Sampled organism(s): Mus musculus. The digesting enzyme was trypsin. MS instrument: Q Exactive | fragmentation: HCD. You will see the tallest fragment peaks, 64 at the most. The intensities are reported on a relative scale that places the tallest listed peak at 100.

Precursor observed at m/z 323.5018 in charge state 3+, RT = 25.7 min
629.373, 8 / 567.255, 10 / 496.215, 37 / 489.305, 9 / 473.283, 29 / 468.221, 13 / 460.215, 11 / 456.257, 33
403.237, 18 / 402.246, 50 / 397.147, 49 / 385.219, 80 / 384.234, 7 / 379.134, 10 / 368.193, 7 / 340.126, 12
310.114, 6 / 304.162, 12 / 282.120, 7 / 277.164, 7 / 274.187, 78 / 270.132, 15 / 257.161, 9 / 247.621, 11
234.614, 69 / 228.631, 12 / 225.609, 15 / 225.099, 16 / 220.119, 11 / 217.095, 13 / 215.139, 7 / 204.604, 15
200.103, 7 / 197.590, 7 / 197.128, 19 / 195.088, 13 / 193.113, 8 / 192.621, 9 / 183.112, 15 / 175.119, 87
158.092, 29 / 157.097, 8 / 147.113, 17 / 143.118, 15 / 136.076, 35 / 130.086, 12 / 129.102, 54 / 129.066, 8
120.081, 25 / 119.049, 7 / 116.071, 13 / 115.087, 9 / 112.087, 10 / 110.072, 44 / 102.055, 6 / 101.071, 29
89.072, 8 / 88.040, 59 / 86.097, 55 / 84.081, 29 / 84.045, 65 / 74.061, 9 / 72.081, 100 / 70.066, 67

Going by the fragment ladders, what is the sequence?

The precursor at m/z 323.5018, charge 3+, has a neutral mass of 967.484 Da.

y ions: C-terminus first, starting mass water plus a proton (19.018):
y1 175.119: +156.101 = R
y2 274.187: +99.068 = V
y3 402.246: +128.059 = Q
y4 473.283: +71.037 = A
y? 629.373: +156.090 = a gap, perhaps R, or G + V
MH+ - last y ion: 339.12 = unidentified residues

Take a proton (1.007) as the start and read the b series from the N-terminus:
b? 340.126: +339.119 = unidentified residues
b? 397.147: +57.021 = G
b? 496.215: +99.068 = V
b? 567.255: +71.040 = A
The gap from the last b ion to the whole peptide (MH+, less water) is 383.23, which corresponds to unidentified residues

These steps get as far as <gap 339.119>GVAQVR, leaving the gaps open.

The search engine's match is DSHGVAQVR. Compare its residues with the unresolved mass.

339.119 = DSH (calculated 339.118)
Whole peptide: calculated 967.484 Da, measured 967.484.

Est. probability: 99%
Peak labels:
72.081 → immonium V
84.045 → immonium Q-NH3
88.040 → a1
101.071 → immonium Q
110.072 → immonium H
112.087 → immonium R-NH3
129.102 → internal-GV-CO
157.097 → internal-GV
158.092 → y1-NH3
175.119 → y1
193.113 → y3-NH3 2+
195.088 → internal-HG
200.103 → internal-AQ
225.099 → internal-SH
228.631 → y4-NH3 2+
257.161 → y2-NH3
274.187 → y2
282.120 → internal-SHG
340.126 → b3
379.134 → b4-H2O
384.234 → y3-H2O
385.219 → y3-NH3
397.147 → b4
402.246 → y3
456.257 → y4-NH3
468.221 → a5
473.283 → y4
496.215 → b5
567.255 → b6
629.373 → y6